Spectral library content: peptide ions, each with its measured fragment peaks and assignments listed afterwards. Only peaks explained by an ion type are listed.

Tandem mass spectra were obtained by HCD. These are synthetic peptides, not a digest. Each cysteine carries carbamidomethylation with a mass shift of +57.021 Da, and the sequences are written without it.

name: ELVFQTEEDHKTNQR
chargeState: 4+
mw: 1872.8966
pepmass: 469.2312
Ion m/z;norm. int.;Annotation
767.364;6;y12 2+ isotope
766.862;6;y12 2+
693.323;19;y11 2+
629.295;54;y10 2+
578.775;16;y9 2+
544.932;24;y13 3+ isotope
544.597;21;y13 3+
514.250;9;y8 2+
511.575;100;y12 3+
462.555;34;y11 3+
419.865;22;y10 3+
408.948;15;y13 4+ isotope
408.700;29;y13 4+
392.216;14;y6 2+
384.187;10;y12 4+ isotope
383.933;13;y12 4+
324.194;11;b3-H2O
243.134;7;b2
225.124;7;b2-H2O
215.139;15;a2
120.081;15;immonium F
Confidence in the match: very high

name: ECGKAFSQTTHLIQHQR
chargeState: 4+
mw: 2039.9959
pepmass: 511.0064
Ion m/z;norm. int.;Annotation
931.518;15;y7
794.464;72;y6
783.909;38;y13 2+
748.392;28;y12 2+
681.380;82;y5
675.293;29;b6-H2O
666.353;30;y11-NH3 2+
631.348;19;y10 2+
622.829;43;y10-NH3 2+
622.339;22;y10-H2O 2+
615.273;16;b11-H2O 2+
584.649;23;y15 3+
568.296;90;y4
567.313;77;y9 2+
558.304;13;y9-H2O 2+
528.222;68;b5-H2O
516.790;41;y8 2+
506.754;24;prec-NH3 4+
506.503;48;prec-H2O 4+
466.266;76;y7 2+
457.184;21;b4-H2O
440.236;56;y3
303.177;30;y2
272.070;19;b2-H2O
220.622;13;y3 2+
186.124;46;GK internal
175.120;34;y1
120.081;100;immonium F
110.071;61;immonium H
Confidence in the match: very high